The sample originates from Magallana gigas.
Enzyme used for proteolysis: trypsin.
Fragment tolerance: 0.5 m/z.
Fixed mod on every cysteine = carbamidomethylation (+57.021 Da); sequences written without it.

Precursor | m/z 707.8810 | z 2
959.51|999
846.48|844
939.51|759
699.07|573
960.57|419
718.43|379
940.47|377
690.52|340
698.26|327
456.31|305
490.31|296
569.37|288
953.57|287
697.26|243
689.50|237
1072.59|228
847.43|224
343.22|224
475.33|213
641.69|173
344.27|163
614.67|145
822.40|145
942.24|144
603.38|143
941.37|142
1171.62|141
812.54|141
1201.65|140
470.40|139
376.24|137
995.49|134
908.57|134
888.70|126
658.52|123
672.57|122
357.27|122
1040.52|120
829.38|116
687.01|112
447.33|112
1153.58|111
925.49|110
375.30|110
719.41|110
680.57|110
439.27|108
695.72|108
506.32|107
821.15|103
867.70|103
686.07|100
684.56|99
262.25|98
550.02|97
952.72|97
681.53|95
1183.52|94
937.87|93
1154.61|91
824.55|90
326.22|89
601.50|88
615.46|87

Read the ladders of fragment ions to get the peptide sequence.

Precursor m/z = 707.8810, charge = 2+, neutral mass = 1413.747 Da.

From a start of water plus a proton (19.018), the y ions read from the C-terminal end:
y2 262.25: +243.23 = tentatively D + K/Q, or E + N, or G + W, or R + S, order unknown
y3 375.30: +113.05 = L/I
y4 490.31: +115.01 = D
y5 603.38: +113.07 = L/I
y6 718.43: +115.05 = D
y7 846.48: +128.05 = K/Q
y8 959.51: +113.03 = L/I
y9 1072.59: +113.08 = L/I
y10 1201.65: +129.06 = E
Intact peptide (MH+) less the final y ion: 213.10 = tentatively G + R, or N + V, order unknown

Reading from the N-terminal end, the b series starts at a proton (1.007):
b(n) 343.22: +342.21 = tentatively R + W, order unknown
b(n) 456.31: +113.09 = L/I
b(n) 569.37: +113.06 = L/I
b(n) 812.54: +243.17 = tentatively D + K/Q, or E + N, or G + W, or R + S, order unknown
b(n) 925.49: +112.95 = L/I
b(n) 1040.52: +115.03 = D
b(n) 1153.58: +113.06 = L/I
From the end of the b ladder to the whole peptide (MH+, less water): 243.16 = tentatively D + K/Q, or E + N, or G + W, or R + S, order unknown

Putting the steps together: [213.10]ELL(K/Q)DLDL[243.23]. This is not a full sequence. L = Leu or Ile.

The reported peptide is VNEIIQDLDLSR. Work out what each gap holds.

The gap of 213.10 is VN, calculated 213.111.
The gap of 243.23 is SR, calculated 243.133.
Whole peptide: calculated 1413.746 Da, measured 1413.747.

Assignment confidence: 99%
Fragment assignments: 959.51 (y8) | 846.48 (y7) | 699.07 (p-H2O^2+) | 960.57 (y8 isotope) | 718.43 (y6) | 456.31 (b4) | 490.31 (y4) | 569.37 (b5) | 1072.59 (y9) | 847.43 (y7 isotope) | 343.22 (b3) | 603.38 (y5) | 812.54 (b7) | 1201.65 (y10) | 908.57 (b8-NH3) | 658.52 (y11^2+) | 357.27 (y3-H2O) | 1040.52 (b9) | 1153.58 (b10) | 925.49 (b8) | 375.30 (y3) | 719.41 (y6 isotope) | 439.27 (b4-NH3) | 262.25 (y2) | 1154.61 (b10 isotope) | 326.22 (b3-NH3) | 601.50 (y10^2+)